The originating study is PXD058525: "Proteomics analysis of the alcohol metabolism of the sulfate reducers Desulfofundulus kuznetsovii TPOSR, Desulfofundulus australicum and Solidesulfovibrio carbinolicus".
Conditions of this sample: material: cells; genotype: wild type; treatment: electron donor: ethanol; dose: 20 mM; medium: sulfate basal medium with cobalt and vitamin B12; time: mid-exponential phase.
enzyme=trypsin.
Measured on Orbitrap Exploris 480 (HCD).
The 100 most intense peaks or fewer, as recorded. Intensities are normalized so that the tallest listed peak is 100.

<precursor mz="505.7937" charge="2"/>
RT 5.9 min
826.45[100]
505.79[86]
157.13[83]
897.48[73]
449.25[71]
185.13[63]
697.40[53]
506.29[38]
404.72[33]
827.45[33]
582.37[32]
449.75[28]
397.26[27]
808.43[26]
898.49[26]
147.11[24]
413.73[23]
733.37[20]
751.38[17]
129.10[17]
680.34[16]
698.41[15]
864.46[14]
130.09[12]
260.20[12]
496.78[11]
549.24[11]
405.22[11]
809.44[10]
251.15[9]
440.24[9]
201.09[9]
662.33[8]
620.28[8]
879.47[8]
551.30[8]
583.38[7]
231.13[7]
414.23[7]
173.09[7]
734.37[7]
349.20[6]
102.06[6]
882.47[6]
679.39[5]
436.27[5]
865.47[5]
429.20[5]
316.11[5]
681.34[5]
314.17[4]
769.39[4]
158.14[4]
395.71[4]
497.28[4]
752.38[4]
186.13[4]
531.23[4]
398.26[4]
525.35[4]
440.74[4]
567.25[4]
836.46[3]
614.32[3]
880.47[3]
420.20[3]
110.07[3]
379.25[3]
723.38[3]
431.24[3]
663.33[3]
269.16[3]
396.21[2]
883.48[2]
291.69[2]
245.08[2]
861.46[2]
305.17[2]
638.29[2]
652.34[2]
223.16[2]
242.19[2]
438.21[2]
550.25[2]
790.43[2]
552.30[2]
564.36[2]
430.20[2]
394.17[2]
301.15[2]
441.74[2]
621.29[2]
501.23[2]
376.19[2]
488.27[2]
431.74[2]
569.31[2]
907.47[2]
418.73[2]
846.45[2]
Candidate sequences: {"LAEDGKHLK": 0.90}
Theoretical neutral mass: 1009.5556 Da; Precursor mass error: +17.0 ppm; Matched intensity: 89%; Backbone bonds with an ion: 8 of 8; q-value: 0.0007; Protein: Co-chaperonin GroES (groES, A0A4P6HPJ2); Location: 48-56; Neutral mass: 1009.573 Da
Fragment ions: 147.11 (y1) | 260.20 (y2) | 397.26 (y3) | 525.35 (y4) | 582.37 (y5) | 291.69 (y5^2) | 697.40 (y6) | 349.20 (y6^2) | 826.45 (y7) | 413.73 (y7^2) | 897.48 (y8) | 449.25 (y8^2) | 185.13 (b2) | 314.17 (b3) | 429.20 (b4) | 614.32 (b6) | 751.38 (b7) | 376.19 (b7^2) | 864.46 (b8) | 129.10 (y1-18) | 130.09 (y1-17) | 242.19 (y2-18) | 379.25 (y3-18) | 679.39 (y6-18) | 808.43 (y7-18) | 404.72 (y7-18^2) | 879.47 (y8-18) | 440.24 (y8-18^2) | 733.37 (b7-18) | 846.45 (b8-18) | 157.13 (a2) | 723.38 (a7) | 496.78 (parent-18^2) | 505.79 (parent^2) | 173.09 (int(AE-28)) | 201.09 (int(AE)) | 223.16 (int(HL-28)) | 245.08 (int(ED)) | 251.15 (int(HL)) | 301.15 (int(DGK)) | 316.11 (int(AED)) | 430.20 (int(EDGK)) | 436.27 (int(GKHL)) | 438.21 (int(DGKH)) | 102.06 (imm E) | 110.07 (imm H) | 158.14 (a2 iso1) | 186.13 (b2 iso1) | 398.26 (y3 iso1) | 405.22 (y7-18^2 iso1) | 414.23 (y7^2 iso1) | 440.74 (y8-18^2 iso1) | 449.75 (y8^2 iso1) | 497.28 (parent-18^2 iso1) | 506.29 (parent^2 iso1) | 583.38 (y5 iso1) | 698.41 (y6 iso1) | 734.37 (b7-18 iso1) | 752.38 (b7 iso1) | 809.44 (y7-18 iso1) | 827.45 (y7 iso1) | 865.47 (b8 iso1) | 880.47 (y8-18 iso1) | 898.49 (y8 iso1)